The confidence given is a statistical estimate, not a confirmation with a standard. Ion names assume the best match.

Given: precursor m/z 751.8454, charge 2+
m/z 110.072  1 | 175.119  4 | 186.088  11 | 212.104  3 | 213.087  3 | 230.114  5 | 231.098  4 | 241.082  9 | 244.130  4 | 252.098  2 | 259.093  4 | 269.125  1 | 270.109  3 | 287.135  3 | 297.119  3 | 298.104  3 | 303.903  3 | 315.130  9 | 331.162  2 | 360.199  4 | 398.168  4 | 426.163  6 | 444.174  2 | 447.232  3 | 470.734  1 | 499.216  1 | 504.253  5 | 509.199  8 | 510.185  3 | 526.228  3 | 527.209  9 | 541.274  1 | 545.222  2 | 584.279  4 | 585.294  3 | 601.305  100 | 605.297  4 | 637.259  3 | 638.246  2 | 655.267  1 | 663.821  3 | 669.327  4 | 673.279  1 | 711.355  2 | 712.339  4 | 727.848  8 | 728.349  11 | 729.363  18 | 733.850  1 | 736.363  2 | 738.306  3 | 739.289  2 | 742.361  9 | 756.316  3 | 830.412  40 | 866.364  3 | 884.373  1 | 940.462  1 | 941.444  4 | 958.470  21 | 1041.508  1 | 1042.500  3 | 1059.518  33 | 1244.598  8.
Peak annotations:
601.305: y6
830.412: y8
1059.518: y10
958.470: y9
729.363: y7
186.088: internal GQ
527.209: b5-18
315.130: internal Q[+0.9840]GQ
241.082: b2-18
1244.598: y12
426.163: b4-18
230.114: internal QT
504.253: y5
584.279: y6-17
941.444: y9-17
712.339: y7-17
360.199: y3
175.119: y1
231.098: a2
259.093: b2
212.104: internal QT-18
1042.500: y10-17
756.316: b7-18
298.104: b3-18
287.135: internal GQT
447.232: y4
711.355: y7-18
545.222: b5
331.162: internal TQT
444.174: b4
884.373: b8-18
1041.508: y10-18
269.125: internal GQT-18
655.267: b6-18
673.279: b6
470.734: y9-18^2
940.462: y9-18
Possible peptides:
* EQ[+0.9840]GQTQTQPGSGQR, 98%
Modified residues: deamidation on Q2; Theoretical neutral mass: 1501.6757 Da; From protein: Cornulin (CRNN, Q9UBG3); Residues: 373-386; Species: Homo sapiens; Stretches of unproven order: E1-Q2, G3-Q4, G12-Q13

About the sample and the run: Material from Homo sapiens was analysed. Recorded for this sample: material: stimulated saliva; extract: LysC and trypsin digest; method: nano-LC C18 reversed phase, Q Exactive HF, top12 DDA HCD. Digested with trypsin. Peptides were fragmented with HCD.